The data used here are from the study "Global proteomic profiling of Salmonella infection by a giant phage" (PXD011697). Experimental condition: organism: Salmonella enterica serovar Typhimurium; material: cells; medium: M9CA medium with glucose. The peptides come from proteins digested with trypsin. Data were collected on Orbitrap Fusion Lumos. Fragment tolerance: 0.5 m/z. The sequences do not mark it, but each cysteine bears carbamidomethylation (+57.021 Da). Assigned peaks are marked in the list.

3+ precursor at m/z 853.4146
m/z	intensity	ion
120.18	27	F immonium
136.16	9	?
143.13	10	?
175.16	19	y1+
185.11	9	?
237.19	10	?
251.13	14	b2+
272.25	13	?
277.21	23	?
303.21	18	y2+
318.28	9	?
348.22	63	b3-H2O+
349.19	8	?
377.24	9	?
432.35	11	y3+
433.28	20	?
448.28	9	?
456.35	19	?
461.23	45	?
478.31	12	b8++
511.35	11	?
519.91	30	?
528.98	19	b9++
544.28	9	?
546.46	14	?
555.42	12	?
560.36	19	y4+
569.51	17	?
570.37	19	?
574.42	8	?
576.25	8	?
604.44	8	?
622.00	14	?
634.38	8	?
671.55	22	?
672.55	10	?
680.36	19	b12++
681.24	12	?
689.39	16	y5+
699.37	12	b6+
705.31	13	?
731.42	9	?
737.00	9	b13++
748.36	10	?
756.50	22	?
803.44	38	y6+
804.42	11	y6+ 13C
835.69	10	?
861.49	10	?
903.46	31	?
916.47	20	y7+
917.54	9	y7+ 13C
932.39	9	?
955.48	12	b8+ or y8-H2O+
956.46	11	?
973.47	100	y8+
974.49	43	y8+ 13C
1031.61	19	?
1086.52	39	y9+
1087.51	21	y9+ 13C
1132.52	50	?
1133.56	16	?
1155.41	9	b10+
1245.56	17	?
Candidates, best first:
* IHN[Deamidated]GEM[Oxidation]QQTVFGILGINEQEQR, 0.90
Modified residues: deamidation on N3 and oxidation on M6 | Calculated mass: 2557.2231 Da | Precursor error: -0.4 ppm | Bonds covered: 15 of 21 | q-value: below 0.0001 | Measured neutral mass: 2557.222 Da